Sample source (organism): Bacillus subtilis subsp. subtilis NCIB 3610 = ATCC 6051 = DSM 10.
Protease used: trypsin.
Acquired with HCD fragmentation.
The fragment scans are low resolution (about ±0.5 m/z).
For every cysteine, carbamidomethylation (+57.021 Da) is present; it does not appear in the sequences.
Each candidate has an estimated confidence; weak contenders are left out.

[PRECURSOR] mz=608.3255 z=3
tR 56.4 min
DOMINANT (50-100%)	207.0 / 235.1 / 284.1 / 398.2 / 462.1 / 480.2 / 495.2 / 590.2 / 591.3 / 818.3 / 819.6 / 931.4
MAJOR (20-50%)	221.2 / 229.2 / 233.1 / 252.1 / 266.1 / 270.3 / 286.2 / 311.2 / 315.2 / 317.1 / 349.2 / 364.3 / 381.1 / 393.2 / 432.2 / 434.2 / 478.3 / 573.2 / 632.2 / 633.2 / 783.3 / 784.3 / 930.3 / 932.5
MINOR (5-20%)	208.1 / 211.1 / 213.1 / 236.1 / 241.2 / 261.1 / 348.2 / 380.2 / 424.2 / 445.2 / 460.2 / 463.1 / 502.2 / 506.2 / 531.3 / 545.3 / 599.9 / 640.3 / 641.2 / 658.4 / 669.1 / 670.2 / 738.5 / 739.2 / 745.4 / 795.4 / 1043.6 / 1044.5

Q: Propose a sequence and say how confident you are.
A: AYLPVNSFLGETVDGIK
Assignment confidence: near certain, 99%

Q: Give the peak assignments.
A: 207.0 [a2+], 235.1 [b2+], 266.1 [y5++], 317.1 [y3+], 348.2 [b3+], 381.1 [y7++], 432.2 [y4+], 445.2 [b4+], 531.3 [y5+], 632.2 [y6+], 640.3 [b6-H2O+ or y12++], 658.4 [b6+], 738.5 [y14++], 745.4 [b7+], 795.4 [y15++], 818.3 [y8+], 931.4 [y9+], 932.5 [y9+ M+1], 1044.5 [b10-H2O+]

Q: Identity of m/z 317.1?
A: m/z 317.1: y3+, the last 3 residues (GIK), charge 1+.

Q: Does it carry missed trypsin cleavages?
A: No site was missed.